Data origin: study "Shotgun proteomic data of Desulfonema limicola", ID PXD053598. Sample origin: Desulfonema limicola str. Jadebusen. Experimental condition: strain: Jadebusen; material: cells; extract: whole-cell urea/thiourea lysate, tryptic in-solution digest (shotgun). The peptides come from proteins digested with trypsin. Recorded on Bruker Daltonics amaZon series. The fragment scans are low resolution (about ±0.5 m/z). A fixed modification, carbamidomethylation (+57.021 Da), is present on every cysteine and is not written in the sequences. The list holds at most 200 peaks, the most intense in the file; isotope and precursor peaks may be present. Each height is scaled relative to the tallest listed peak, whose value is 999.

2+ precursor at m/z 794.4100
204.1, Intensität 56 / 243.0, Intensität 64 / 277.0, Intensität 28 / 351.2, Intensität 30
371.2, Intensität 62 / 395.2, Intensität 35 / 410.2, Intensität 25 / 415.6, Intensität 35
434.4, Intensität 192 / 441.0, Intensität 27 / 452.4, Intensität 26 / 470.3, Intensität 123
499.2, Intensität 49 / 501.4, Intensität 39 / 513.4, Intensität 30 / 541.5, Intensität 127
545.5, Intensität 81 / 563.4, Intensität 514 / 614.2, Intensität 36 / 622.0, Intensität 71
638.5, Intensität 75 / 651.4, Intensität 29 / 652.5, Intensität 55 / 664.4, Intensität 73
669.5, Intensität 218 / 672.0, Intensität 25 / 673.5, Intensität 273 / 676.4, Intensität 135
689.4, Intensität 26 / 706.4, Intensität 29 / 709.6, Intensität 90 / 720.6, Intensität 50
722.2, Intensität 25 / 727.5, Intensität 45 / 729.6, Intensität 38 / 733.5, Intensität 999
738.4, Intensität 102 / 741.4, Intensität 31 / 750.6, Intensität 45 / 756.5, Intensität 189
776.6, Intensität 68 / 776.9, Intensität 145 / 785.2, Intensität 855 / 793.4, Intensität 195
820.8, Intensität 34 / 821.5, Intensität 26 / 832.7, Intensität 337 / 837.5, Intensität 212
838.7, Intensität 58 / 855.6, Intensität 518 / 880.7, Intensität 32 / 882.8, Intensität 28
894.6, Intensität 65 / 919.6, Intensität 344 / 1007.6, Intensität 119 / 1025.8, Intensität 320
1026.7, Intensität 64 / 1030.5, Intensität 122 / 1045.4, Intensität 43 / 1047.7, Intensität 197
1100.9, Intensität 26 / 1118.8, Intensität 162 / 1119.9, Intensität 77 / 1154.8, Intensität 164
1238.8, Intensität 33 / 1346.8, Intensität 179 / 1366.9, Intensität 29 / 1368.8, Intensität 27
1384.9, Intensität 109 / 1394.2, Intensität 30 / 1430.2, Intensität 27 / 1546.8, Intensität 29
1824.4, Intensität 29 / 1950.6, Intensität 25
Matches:
#1 LEQVAQSVGIETEGK (very strong)
Elemental formula: C67H114N18O26; Explained intensity: 75%; Bond coverage: 11 of 14; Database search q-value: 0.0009; Protein's organism: Desulfonema limicola; Measured neutral mass: 1586.805 Da
Peak assignments: 434.4 = y4, 563.4 = y5, 676.4 = y6, 733.5 = y7, 832.7 = y8, 919.6 = y9, 1047.7 = y10, 1118.8 = y11, 673.5 = y13^2, 371.2 = b3, 470.3 = b4, 541.5 = b5, 669.5 = b6, 756.5 = b7, 855.6 = b8, 1025.8 = b10, 1154.8 = b11, 1384.9 = b13, 545.5 = y5-H2O, 452.4 = b4-H2O, 651.4 = b6-H2O, 652.5 = b6-NH3, 837.5 = b8-H2O, 838.7 = b8-NH3, 894.6 = b9-H2O, 1007.6 = b10-H2O, 1238.8 = b12-NH3, 1366.9 = b13-H2O, 513.4 = a5, 785.2 = p-H2O^2, 1026.7 = b10 13C, 1119.9 = y11 13C